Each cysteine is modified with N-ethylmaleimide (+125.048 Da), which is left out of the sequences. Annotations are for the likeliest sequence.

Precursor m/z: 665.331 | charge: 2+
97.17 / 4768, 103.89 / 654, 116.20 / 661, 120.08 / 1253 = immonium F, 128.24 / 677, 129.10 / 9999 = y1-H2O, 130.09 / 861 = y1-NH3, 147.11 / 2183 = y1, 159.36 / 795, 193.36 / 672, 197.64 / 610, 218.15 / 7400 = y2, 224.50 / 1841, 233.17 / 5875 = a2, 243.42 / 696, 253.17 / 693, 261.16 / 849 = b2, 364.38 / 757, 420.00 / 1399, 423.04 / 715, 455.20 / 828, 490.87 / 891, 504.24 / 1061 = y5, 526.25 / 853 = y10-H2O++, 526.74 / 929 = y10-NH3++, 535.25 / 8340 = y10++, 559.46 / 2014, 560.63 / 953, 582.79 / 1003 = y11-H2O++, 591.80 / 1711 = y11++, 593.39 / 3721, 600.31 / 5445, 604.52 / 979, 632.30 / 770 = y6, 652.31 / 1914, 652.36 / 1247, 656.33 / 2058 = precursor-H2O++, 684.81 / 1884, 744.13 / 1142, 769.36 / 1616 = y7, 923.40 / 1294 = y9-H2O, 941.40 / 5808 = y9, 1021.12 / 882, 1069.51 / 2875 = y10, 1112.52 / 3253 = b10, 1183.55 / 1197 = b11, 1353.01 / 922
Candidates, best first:
* FIKGDHQNGDAK 99%
Formula: C57H88N18O19
Theoretical neutral mass: 1328.6473 Da
From protein: alpha-glucosidase (CD98hc, A0A0B4KGE4)
Organism: Drosophila melanogaster
Observed mass: 1328.647 Da
Order taken from the database: G4-D5, N8-D10

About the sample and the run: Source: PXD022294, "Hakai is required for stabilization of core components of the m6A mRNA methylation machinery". Derived from Drosophila melanogaster. Conditions of this sample: strain: S2R+; material: cells; genotype: control knockdown (lacZ dsRNA). Enzyme: trypsin. Spectra were recorded on Q Exactive Plus using HCD fragmentation.